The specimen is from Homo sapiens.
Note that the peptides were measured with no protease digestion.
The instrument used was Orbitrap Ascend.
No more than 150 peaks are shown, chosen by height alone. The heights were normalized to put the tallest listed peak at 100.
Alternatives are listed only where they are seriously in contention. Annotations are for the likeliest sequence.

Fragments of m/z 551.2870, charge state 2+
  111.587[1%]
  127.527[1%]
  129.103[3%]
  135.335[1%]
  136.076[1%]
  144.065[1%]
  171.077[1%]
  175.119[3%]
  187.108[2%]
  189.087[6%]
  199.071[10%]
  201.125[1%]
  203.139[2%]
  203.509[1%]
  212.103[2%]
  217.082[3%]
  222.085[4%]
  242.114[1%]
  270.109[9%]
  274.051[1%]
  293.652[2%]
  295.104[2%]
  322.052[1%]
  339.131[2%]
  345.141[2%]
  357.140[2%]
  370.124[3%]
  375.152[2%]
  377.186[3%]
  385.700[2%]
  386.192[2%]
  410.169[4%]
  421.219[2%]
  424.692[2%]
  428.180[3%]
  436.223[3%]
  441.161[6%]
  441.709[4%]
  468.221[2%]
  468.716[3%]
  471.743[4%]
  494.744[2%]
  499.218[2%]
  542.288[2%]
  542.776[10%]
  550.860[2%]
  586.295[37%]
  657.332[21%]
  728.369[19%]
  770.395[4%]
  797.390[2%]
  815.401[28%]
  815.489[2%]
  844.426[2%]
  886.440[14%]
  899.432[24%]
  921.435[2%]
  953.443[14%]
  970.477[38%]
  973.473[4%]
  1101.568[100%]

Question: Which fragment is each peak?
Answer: 203.14: y2, 844.43: y7, 973.47: y8, 770.40: b6, 385.70: b6 2+, 899.43: b7, 970.48: b8, 377.19: b6-NH3 2+, 441.71: b7-NH3 2+, 953.44: b8-NH3, 542.29: parent-H2O 2+, 542.78: parent-NH3 2+, 1101.57: parent

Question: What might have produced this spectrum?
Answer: KERNQNEAL 0.98

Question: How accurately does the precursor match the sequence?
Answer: Computed m/z 551.2860, giving +1.8 ppm error.

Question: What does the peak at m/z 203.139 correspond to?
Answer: The peak at m/z 203.139 belongs to y2, i.e. the last 2 residues (AL), charge 1+.

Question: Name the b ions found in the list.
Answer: b6, b7 and b8.